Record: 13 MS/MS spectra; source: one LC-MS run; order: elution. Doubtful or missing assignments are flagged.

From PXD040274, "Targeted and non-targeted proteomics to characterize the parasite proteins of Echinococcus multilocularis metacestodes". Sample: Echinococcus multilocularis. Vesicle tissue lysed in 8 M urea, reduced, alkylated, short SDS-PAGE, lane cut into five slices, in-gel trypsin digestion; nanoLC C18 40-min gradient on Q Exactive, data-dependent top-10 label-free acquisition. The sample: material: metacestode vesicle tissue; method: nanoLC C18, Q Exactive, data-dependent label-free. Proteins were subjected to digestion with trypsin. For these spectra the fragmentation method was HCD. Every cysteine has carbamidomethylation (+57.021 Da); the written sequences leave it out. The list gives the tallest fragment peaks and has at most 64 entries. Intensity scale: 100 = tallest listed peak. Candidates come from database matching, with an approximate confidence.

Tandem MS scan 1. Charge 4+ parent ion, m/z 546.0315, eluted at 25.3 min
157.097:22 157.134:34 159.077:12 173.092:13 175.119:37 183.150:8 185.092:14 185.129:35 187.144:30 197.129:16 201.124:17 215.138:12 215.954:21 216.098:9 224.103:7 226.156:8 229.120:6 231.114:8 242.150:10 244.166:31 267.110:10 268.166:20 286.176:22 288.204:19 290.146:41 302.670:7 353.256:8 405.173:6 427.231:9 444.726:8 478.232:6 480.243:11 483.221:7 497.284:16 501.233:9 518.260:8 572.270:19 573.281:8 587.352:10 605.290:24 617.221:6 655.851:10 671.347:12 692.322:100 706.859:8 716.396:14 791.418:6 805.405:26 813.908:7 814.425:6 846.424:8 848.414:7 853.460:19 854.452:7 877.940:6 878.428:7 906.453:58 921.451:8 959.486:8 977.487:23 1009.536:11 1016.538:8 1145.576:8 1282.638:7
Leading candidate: AAVPSGASTGVHEAVELRDADK with an M+1 precursor
Conf.: 0.90
Chemical formula: C91H150N28O34
Monoisotopic mass: 2179.0869 Da
Species: Echinococcus multilocularis
Precursor neutral mass: 2180.097 Da (M+1 peak)
Fragment matches: 805.405 = y15-17(2+), 480.243 = y13(3+), 242.150 = b3, 1145.576 = y10, 846.424 = y7, 921.451 = y18(2+), 1016.538 = y9, 518.260 = b12(2+), 1282.638 = y11, 813.908 = y15(2+), 877.940 = y17(2+)

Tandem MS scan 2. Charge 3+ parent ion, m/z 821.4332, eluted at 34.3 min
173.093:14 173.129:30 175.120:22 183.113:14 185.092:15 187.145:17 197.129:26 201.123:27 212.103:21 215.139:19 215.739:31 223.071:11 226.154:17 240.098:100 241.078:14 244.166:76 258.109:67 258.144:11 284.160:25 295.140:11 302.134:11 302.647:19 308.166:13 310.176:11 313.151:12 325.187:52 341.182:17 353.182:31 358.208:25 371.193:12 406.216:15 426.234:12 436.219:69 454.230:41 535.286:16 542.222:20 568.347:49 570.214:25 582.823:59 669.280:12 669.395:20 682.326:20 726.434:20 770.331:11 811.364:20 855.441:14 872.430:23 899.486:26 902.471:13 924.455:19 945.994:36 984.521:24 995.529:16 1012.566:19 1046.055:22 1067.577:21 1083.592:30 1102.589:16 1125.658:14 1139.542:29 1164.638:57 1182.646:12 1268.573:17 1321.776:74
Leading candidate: EQLTVSSEEHPVLLTETPLNPK with an M+1 precursor
Conf.: 0.99
Chemical formula: C108H177N27O38
Monoisotopic mass: 2460.2748 Da
Species: Echinococcus multilocularis
Precursor neutral mass: 2461.278 Da (M+1 peak)
Fragment matches: 240.098 = b2-18, 244.166 = y2, 1321.776 = y12, 258.109 = b2, 325.187 = PLN internal, 568.347 = y5, 454.230 = b4-18, 945.994 = y17(2+), 353.182 = b3-18, 173.129 = TV-28 internal, 201.123 = TV internal, 899.486 = y8, 197.129 = PV internal, 358.208 = y3, 1046.055 = y19(2+), 212.103 = NP internal, 669.395 = y6, 215.139 = LT internal, 1012.566 = y9, 341.182 = y3-17, 187.145 = LT-28 internal, 226.154 = y2-18, 995.529 = y18(2+), 1102.589 = y20(2+), 183.113 = TV-18 internal, 1125.658 = y10, 902.471 = y16(2+), 426.234 = TPLN internal, 371.193 = b3

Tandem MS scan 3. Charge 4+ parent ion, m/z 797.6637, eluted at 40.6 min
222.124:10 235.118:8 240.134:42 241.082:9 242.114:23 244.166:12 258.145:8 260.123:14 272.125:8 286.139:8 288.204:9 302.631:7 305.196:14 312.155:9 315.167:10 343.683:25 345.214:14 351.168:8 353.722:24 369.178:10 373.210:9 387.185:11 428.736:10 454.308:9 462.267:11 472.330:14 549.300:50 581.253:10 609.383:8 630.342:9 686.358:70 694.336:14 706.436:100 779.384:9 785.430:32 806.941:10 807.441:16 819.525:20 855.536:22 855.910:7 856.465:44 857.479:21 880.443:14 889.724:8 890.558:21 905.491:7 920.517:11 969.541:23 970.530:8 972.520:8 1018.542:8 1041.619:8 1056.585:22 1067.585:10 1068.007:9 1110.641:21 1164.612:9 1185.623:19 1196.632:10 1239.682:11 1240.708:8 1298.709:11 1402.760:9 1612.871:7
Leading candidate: TTGIVLDSGDGVTHTVPIYEGYALPHAILR, carrying a sodium ion in place of a proton (+21.982 Da) at an undetermined site
Conf.: 0.40
Other possibilities: none of these (confidence 0.60)
Precursor neutral mass: 3186.626 Da
Fragment matches: 706.436 = y6, 856.465 = y15(2+), 240.134 = GVT-18 internal, 353.722 = y6(2+), 242.114 = b3-18, 1110.641 = y10, 890.558 = y8, 819.525 = y7, 807.441 = y14(2+) isotope, 345.214 = y6-17(2+), 305.196 = y5(2+), 472.330 = y4, 260.123 = b3, 1239.682 = y11, 806.941 = y14(2+), 373.210 = b4, 779.384 = b16-18(2+), 1402.760 = y12, 288.204 = y2, 1068.007 = b21(2+), 258.145 = GVT internal, 272.125 = DGV internal, 609.383 = y5, 1612.871 = y14

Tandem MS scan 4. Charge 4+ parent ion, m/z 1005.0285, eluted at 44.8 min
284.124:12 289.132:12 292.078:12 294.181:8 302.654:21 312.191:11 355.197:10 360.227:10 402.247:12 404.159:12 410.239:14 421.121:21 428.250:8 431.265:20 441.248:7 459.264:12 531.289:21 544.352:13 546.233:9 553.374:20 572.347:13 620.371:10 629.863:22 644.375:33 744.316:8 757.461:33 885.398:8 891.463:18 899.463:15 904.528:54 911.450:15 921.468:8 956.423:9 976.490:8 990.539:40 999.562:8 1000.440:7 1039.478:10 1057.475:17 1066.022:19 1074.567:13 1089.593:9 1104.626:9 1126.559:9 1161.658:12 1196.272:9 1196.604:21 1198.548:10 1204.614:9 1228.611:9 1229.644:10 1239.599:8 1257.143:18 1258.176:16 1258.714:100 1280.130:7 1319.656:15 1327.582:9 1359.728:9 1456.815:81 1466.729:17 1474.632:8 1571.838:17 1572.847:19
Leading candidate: ELGKPITFLKDCVGPEVEAACKDPTPGTVFLLENLR with an M+3 precursor
Conf.: 0.90
Chemical formula: C179H289N45O55S2
Monoisotopic mass: 4013.0642 Da
Species: Echinococcus multilocularis
Precursor neutral mass: 4016.085 Da (M+3 peak)
Fragment matches: 1258.714 = y11, 1456.815 = y13, 904.528 = y7, 644.375 = y5, 757.461 = y6, 629.863 = y11(2+), 531.289 = y4, 1196.604 = y32(3+) isotope, 1572.847 = y14 isotope, 1257.143 = y23(2+), 1571.838 = y14, 1319.656 = b24-17(2+), 410.239 = b4-18, 572.347 = PITFL internal, 1161.658 = y10, 404.159 = KDC internal, 459.264 = PITF internal, 402.247 = y3, 284.124 = GPE internal, 289.132 = CK internal, 312.191 = PIT internal, 620.371 = b6-18, 360.227 = VFL internal, 355.197 = PGTV internal, 1228.611 = y22(2+), 1104.626 = y9, 1196.272 = y32(3+), 921.468 = y16-18(2+), 294.181 = PIT-18 internal, 428.250 = b4

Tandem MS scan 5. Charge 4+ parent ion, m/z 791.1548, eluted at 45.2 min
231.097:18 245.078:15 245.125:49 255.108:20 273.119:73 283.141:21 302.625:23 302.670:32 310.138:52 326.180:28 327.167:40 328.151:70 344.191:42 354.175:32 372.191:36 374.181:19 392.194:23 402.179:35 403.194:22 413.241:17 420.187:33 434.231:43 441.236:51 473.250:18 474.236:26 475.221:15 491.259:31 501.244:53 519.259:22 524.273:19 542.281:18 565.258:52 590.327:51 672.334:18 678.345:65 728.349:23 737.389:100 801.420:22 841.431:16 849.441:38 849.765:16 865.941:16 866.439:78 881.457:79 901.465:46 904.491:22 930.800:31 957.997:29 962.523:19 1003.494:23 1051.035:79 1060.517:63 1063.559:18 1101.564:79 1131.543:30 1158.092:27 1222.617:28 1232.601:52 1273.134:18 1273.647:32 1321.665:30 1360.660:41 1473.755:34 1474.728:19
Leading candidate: VGSGAFPTELTGELAEKLQTAGHEFGVTTGR with an M+1 precursor
Conf.: 0.99
Chemical formula: C138H218N38O47
Monoisotopic mass: 3159.5837 Da
Species: Echinococcus multilocularis
Precursor neutral mass: 3160.590 Da (M+1 peak)
Fragment matches: 737.389 = y7, 1051.035 = b21(2+), 1101.564 = y21(2+), 881.457 = y25(3+), 866.439 = y8, 273.119 = GSGA internal, 328.151 = PTE internal, 1060.517 = b11, 501.244 = b6-18, 1232.601 = y12, 310.138 = PTE-18 internal, 590.327 = y6, 441.236 = PTEL internal, 245.125 = FP internal, 901.465 = y17(2+), 434.231 = y4, 344.191 = a5, 1360.660 = y13, 372.191 = b5, 1473.755 = y14, 354.175 = y10(3+), 491.259 = a6, 1131.543 = y11, 1321.665 = y25(2+), 957.997 = y18(2+), 1222.617 = y23(2+), 1158.092 = y22(2+), 1003.494 = y9, 519.259 = b6, 801.420 = y15(2+), 283.141 = b4-18, 231.097 = TE internal, 1273.134 = y24(2+), 672.334 = y13-17(2+), 542.281 = PTELT internal, 865.941 = y16(2+), 475.221 = FPTE internal

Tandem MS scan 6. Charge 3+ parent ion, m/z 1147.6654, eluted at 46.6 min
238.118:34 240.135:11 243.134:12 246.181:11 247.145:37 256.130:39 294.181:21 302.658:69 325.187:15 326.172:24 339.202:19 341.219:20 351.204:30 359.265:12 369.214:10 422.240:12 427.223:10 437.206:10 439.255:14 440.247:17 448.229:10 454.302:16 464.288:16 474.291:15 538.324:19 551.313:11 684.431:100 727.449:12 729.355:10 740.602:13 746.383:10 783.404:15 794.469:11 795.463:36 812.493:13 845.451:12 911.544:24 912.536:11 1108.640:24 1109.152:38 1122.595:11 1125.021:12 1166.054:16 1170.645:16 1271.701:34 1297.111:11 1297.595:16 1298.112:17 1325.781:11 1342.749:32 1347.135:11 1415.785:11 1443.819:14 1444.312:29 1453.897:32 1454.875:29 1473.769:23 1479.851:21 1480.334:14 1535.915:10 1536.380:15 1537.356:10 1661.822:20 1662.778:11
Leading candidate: GPTLLASIDLIEPPTRPVDKPLRLPLQDVFK with an M+2 precursor
Conf.: 0.55
Other possibilities: none of these (confidence 0.45)
Precursor neutral mass: 3439.974 Da (M+2 peak)
Fragment matches: 256.130 = b3, 238.118 = b3-18, 1453.897 = y12, 351.204 = b4-18, 1444.312 = y25(2+) isotope, 1108.640 = y19(2+), 294.181 = y2, 341.219 = a4, 464.288 = b5-18, 1443.819 = y25(2+), 727.449 = y12(2+), 1325.781 = y11, 369.214 = b4, 1535.915 = y27(2+)

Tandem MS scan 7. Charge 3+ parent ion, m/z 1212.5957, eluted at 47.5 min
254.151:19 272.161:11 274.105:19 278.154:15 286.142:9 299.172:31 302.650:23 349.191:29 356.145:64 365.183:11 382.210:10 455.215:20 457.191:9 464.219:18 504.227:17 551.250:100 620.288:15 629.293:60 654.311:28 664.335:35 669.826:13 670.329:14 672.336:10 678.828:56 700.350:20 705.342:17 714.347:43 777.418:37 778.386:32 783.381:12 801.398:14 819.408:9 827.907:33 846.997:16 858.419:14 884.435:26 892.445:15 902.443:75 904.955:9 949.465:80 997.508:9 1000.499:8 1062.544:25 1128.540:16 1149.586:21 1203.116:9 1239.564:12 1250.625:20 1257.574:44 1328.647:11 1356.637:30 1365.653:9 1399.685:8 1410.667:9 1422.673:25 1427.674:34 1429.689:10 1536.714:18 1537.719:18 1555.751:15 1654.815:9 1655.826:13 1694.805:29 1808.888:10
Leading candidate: EMSRPVTTPEEVAQVATISANGDTSIGDLISDAMK with an M+2 precursor
Conf.: 0.99
Chemical formula: C151H253N41O58S2
Monoisotopic mass: 3632.7550 Da
Species: Echinococcus multilocularis
Precursor neutral mass: 3634.765 Da (M+2 peak)
Fragment matches: 551.250 = y5, 949.465 = y9, 902.443 = b8, 356.145 = PEE internal, 629.293 = b11(2+), 678.828 = b12(2+), 1257.574 = b11, 714.347 = b13(2+), 777.418 = y7, 664.335 = y6, 1427.674 = b13, 827.907 = b15(2+), 778.386 = b14(2+), 299.172 = VAQ internal, 1356.637 = b12, 1694.805 = y17, 349.191 = y3, 654.311 = PEEVAQ internal, 884.435 = b8-18, 1422.673 = y14, 1062.544 = y10, 1149.586 = y11, 1250.625 = y12, 455.215 = PEEV internal, 700.350 = b6, 254.151 = VAT-18 internal, 274.105 = GDT internal, 464.219 = y4, 1537.719 = b14-18, 1536.714 = y15, 504.227 = b4, 705.342 = b13-18(2+), 1128.540 = b10, 1555.751 = b14, 620.288 = b11-18(2+), 892.445 = y8, 278.154 = y2, 801.398 = b7, 670.329 = b12-18(2+) isotope, 669.826 = b12-18(2+), 1655.826 = b15 isotope, 783.381 = b7-18, 1239.564 = b11-18, 272.161 = VAT internal, 1328.647 = a12, 1808.888 = b17-18, 457.191 = TPEE internal, 286.142 = IGD internal, 1654.815 = b15, 819.408 = b15-17(2+), 904.955 = b17-18(2+), 1365.653 = y13, 1410.667 = b13-17, 1399.685 = a13

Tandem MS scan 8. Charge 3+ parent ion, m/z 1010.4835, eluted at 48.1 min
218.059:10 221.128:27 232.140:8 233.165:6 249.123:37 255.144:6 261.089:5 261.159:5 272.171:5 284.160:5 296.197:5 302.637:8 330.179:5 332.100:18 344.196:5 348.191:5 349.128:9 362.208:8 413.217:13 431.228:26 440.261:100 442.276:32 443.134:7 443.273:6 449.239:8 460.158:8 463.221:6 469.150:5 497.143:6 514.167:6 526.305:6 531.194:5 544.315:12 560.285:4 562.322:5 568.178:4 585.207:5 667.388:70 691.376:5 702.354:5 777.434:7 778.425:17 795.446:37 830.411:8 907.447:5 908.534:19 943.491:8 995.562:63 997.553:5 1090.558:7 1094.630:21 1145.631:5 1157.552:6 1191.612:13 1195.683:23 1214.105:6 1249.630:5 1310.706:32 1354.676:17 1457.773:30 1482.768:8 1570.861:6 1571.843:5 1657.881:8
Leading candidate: CGNQAAIMELDDN[Deamidated]LKYTFLQFDPAPR with an M+1 precursor
Conf.: 0.85
Other possibilities: CGNQAAIMELDDNLKYTFLQFDPAPR with an M+2 precursor (confidence 0.05)
A deamidated peptide is hard to tell from a heavier isotope of the unmodified one.
Chemical formula: C133H202N34O43S2
Monoisotopic mass: 3027.4106 Da
Species: Echinococcus multilocularis
Precursor neutral mass: 3028.429 Da (M+1 peak)
Fragment matches, assuming the first: 440.261 = y4, 332.100 = b3, 1354.676 = y11, 1191.612 = y10, 218.059 = b2, 362.208 = TFL internal, 943.491 = y8, 1482.768 = y12, 460.158 = b4, 830.411 = y7, 443.134 = b4-17, 1090.558 = y9, 514.167 = b5-17, 255.144 = y2-17, 1157.552 = y19(2+), 1214.105 = y20(2+), 585.207 = b6-17, 272.171 = y2, 531.194 = b5, 702.354 = y6, 344.196 = TFL-18 internal

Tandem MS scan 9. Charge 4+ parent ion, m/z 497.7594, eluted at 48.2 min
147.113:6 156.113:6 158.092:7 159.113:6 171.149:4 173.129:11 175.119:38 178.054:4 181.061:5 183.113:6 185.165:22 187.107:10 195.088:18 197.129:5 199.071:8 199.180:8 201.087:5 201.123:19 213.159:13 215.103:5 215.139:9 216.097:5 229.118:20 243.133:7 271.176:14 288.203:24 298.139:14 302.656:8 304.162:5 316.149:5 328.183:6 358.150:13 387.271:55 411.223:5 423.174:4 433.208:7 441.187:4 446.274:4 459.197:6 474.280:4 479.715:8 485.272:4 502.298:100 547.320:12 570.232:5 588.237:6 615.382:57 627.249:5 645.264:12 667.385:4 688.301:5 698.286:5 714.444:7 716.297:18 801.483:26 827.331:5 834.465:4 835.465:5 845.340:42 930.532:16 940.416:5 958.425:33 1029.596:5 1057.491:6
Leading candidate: GHYTEGAELVESVLDVIR with an M+1 precursor
Conf.: 0.99
Chemical formula: C87H139N23O30
Monoisotopic mass: 1986.0058 Da
Precursor neutral mass: 1987.008 Da (M+1 peak)
Fragment matches: 502.298 = y4, 615.382 = y5, 387.271 = y3, 845.340 = b8, 175.119 = y1, 958.425 = b9, 801.483 = y7, 288.203 = y2, 185.165 = LV-28 internal, 229.118 = VE internal, 201.123 = VE-28 internal, 195.088 = b2, 716.297 = b7, 930.532 = y8, 298.139 = VES-18 internal, 271.176 = y2-17, 213.159 = LV internal, 358.150 = b3, 645.264 = b6, 187.107 = SV internal, 215.139 = EL-28 internal, 479.715 = b9(2+), 158.092 = y1-17, 714.444 = y6, 243.133 = EL internal, 1057.491 = b10, 159.113 = SV-28 internal, 588.237 = b5, 328.183 = VLD internal, 459.197 = b4, 698.286 = b7-18, 827.331 = b8-18, 1029.596 = y9, 215.103 = DV internal, 316.149 = VES internal, 570.232 = b5-18, 688.301 = a7, 940.416 = b9-18, 201.087 = AE internal, 627.249 = b6-18, 441.187 = b4-18, 423.174 = b8(2+), 485.272 = y4-17

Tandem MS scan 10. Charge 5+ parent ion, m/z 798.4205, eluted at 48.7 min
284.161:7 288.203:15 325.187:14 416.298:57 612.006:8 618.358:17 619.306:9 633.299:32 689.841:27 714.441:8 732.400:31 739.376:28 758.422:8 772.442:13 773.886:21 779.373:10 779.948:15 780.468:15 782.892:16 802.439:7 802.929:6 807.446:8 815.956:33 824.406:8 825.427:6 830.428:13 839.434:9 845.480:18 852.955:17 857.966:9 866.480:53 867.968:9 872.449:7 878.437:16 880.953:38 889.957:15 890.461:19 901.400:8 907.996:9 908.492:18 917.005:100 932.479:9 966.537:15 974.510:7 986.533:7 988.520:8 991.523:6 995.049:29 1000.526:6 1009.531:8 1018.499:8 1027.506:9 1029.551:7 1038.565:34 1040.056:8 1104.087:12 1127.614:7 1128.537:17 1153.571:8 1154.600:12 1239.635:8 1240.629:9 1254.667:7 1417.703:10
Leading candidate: LPNPNYSDLNHLVSLTMSGVTTSLRFPGQLNSDLRK with an M+3 precursor
Conf.: 0.95
Chemical formula: C174H282N50O55S
Monoisotopic mass: 3984.0527 Da
Species: Echinococcus multilocularis
Precursor neutral mass: 3987.066 Da (M+3 peak)
Fragment matches: 917.005 = y16(2+), 416.298 = y3, 866.480 = y15(2+), 880.953 = b16-18(2+), 1038.565 = y19(2+), 815.956 = y14(2+), 633.299 = b11(2+), 732.400 = y6, 995.049 = y18(2+), 739.376 = b13(2+), 689.841 = b12(2+), 773.886 = b14-18(2+), 890.461 = b16(2+) isotope, 845.480 = y7, 908.492 = y16-17(2+), 618.358 = y5, 1128.537 = b10, 782.892 = b14(2+), 966.537 = y17(2+), 889.957 = b16(2+), 325.187 = b3, 830.428 = b15-18(2+), 772.442 = y13(2+), 1104.087 = y20(2+), 1154.600 = y21(2+), 1027.506 = b19(2+), 907.996 = y16-18(2+), 839.434 = b15(2+), 857.966 = y15-17(2+), 901.400 = b8, 1018.499 = b19-18(2+), 807.446 = y14-17(2+), 1254.667 = y23(2+), 1029.551 = y19-18(2+), 1127.614 = y10, 986.533 = y18-17(2+)

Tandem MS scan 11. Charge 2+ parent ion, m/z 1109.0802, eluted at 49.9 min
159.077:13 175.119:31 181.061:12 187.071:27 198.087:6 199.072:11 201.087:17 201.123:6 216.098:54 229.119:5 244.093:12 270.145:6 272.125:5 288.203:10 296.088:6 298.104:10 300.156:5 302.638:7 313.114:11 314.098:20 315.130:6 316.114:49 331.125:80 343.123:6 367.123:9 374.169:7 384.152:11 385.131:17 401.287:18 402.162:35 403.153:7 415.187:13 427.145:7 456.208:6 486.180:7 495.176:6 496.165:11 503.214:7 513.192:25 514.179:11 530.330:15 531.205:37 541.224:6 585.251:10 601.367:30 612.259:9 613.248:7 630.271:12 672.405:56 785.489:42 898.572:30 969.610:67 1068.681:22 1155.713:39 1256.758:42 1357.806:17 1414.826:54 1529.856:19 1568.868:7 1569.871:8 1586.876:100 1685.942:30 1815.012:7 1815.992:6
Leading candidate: SQDAEVGDGTTSVALLAAELLR with an M+1 precursor
Conf.: 0.99
Chemical formula: C93H158N26O36
Monoisotopic mass: 2215.1332 Da
Species: Echinococcus multilocularis
Precursor neutral mass: 2216.146 Da (M+1 peak)
Fragment matches: 1586.876 = y16, 331.125 = b3, 969.610 = y9, 672.405 = y6, 1414.826 = y14, 216.098 = b2, 316.114 = DAE internal, 1256.758 = y12, 785.489 = y7, 1155.713 = y11, 531.205 = b5, 402.162 = b4, 175.119 = y1, 1685.942 = y17, 601.367 = y5, 898.572 = y8, 187.071 = DA internal, 513.192 = b5-18, 1068.681 = y10, 314.098 = b3-17, 1529.856 = y15, 401.287 = y3, 201.087 = AE internal, 1357.806 = y13, 530.330 = y4, 159.077 = GT internal, 244.093 = QD internal, 630.271 = b6, 384.152 = b4-18, 514.179 = b5-17, 199.072 = b2-17, 313.114 = b3-18, 288.203 = y2, 298.104 = DAE-18 internal, 612.259 = b6-18, 1569.871 = y16-18 isotope, 613.248 = b6-17, 1568.868 = y16-18, 503.214 = a5, 374.169 = a4, 315.130 = QDA internal, 198.087 = b2-18, 201.123 = EV-28 internal, 229.119 = EV internal, 272.125 = VGD internal, 300.156 = AEV internal

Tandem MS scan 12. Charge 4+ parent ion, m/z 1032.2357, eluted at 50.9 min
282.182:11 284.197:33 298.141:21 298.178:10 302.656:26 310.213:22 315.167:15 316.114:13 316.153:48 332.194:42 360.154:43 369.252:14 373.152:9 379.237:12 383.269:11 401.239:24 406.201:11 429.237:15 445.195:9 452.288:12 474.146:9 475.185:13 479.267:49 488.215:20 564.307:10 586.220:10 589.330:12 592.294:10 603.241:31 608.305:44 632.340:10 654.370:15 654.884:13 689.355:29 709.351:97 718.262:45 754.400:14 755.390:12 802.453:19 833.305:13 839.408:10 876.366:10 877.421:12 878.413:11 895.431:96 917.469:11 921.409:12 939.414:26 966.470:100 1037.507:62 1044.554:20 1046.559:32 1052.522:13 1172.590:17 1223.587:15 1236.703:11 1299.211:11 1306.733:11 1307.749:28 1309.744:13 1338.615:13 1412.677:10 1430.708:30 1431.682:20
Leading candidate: LSDIYSEMISKYPIVSIEDPFDQDDWAAWTEFNAK with an M+2 precursor
Conf.: 0.90
Chemical formula: C189H271N41O61S
Monoisotopic mass: 4122.9085 Da
Species: Echinococcus multilocularis
Precursor neutral mass: 4124.914 Da (M+2 peak)
Fragment matches: 966.470 = y8, 709.351 = y6, 895.431 = y7, 1037.507 = y9, 479.267 = y4, 316.153 = b3, 608.305 = y5, 360.154 = DPF internal, 332.194 = y3, 603.241 = PFDQD internal, 1430.708 = b12, 939.414 = b8, 401.239 = a4, 310.213 = PIV internal, 298.141 = b3-18, 488.215 = PFDQ internal, 315.167 = y3-17, 1223.587 = y10, 429.237 = b4, 475.185 = DPFD internal, 1338.615 = y11, 921.409 = b8-18, 877.421 = y7-18, 878.413 = y7-17, 1412.677 = b12-18, 564.307 = a5, 592.294 = b5, 445.195 = SIED internal, 373.152 = DWA internal, 474.146 = DQDD internal

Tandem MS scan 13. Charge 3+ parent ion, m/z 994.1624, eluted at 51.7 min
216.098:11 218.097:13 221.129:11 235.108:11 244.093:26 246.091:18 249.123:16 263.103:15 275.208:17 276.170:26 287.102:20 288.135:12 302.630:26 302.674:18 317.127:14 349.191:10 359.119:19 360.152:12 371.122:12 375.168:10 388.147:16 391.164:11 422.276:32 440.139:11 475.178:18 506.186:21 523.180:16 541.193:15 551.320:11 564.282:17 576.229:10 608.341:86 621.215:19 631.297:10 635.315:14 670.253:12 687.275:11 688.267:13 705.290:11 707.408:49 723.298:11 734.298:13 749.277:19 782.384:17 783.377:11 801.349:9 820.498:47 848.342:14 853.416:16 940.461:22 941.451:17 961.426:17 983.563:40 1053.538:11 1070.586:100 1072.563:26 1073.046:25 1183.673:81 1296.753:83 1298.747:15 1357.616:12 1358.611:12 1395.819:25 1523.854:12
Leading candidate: STNGDTFLGGEDFDQVLLSYLVGEFKK with an M+1 precursor
Conf.: 0.98
Chemical formula: C135H203N31O45
Monoisotopic mass: 2978.4549 Da
Species: Echinococcus multilocularis
Precursor neutral mass: 2979.465 Da (M+1 peak)
Fragment matches: 1070.586 = y9, 608.341 = y5, 1296.753 = y11, 1183.673 = y10, 707.408 = y6, 820.498 = y7, 983.563 = y8, 422.276 = y3, 244.093 = DQ internal, 276.170 = FK internal, 1072.563 = y19(2+), 1395.819 = y12, 506.186 = DFDQ internal, 359.119 = GGED internal, 475.178 = b5, 275.208 = y2, 388.147 = TNGD internal, 249.123 = TF internal, 263.103 = DF internal, 360.152 = b4, 705.290 = b7-18, 723.298 = b7, 216.098 = TN internal, 221.129 = TF-28 internal, 235.108 = DF-28 internal, 391.164 = FDQ internal, 551.320 = y4, 576.229 = b6